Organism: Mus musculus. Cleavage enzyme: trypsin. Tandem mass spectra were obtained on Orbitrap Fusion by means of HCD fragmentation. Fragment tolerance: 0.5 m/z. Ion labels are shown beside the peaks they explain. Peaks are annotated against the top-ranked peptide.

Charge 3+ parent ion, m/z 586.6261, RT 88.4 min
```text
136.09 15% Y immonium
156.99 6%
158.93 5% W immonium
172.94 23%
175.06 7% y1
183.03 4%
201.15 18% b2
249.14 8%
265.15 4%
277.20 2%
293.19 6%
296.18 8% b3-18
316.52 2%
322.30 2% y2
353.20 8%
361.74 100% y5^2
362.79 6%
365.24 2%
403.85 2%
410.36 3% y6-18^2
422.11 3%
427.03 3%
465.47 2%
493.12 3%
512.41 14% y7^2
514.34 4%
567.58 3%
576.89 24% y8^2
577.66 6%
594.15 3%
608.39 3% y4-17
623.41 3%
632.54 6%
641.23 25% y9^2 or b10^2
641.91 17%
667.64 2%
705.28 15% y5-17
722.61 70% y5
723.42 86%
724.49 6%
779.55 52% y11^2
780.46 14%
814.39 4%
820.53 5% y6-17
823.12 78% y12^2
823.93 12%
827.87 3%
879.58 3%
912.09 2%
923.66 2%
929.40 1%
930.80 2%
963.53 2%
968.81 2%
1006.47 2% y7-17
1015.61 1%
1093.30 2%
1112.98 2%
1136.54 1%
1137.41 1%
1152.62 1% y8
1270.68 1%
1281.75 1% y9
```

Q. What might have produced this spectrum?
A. LSIYEEWDPFRFR, secure, 99%

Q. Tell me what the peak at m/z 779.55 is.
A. The m/z 779.55 peak is y11^2, meaning the last 11 residues (IYEEWDPFRFR), charge 2+.

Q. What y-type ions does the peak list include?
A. y1, y2, y5, y7, y8, y9, y11 and y12.